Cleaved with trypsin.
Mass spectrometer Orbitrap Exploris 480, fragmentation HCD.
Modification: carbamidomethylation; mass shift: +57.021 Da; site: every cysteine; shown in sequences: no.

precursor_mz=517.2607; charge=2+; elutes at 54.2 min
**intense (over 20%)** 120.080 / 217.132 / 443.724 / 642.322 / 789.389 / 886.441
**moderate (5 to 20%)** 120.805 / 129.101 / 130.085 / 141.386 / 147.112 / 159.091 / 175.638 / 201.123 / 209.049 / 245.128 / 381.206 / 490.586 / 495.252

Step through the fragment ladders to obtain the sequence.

The precursor appears at m/z 517.2607 with charge 2+; its neutral mass is 1032.507 Da.

y series (read from the C-terminus; start 19.018, water plus a proton):
y1 147.112: +128.094 = K
y3 381.206: +234.094 = a gap that could be A + Y, or F + S, or H + P
y4 495.252: +114.046 = N
y5 642.322: +147.070 = F
y6 789.389: +147.067 = F
y7 886.441: +97.052 = P
The last y ion falls 147.07 short of MH+, which corresponds to F

That gives FPFFN[gap 234.094]K; these steps do not settle the rest.

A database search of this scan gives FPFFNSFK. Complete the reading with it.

234.094 = SF (calculated 234.100)
The peptide's calculated mass is 1032.507 Da.

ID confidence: 99%
Peak annotations: y1 +K at 147.112, y3 +SF at 381.206, y4 +N at 495.252, y5 +F at 642.322, y6 +F at 789.389, y7 +P at 886.441, y7^2 at 443.724, b2 +FP at 245.128, y1-H2O at 129.101, y1-NH3 at 130.085, a2 at 217.132, Imm-F at 120.080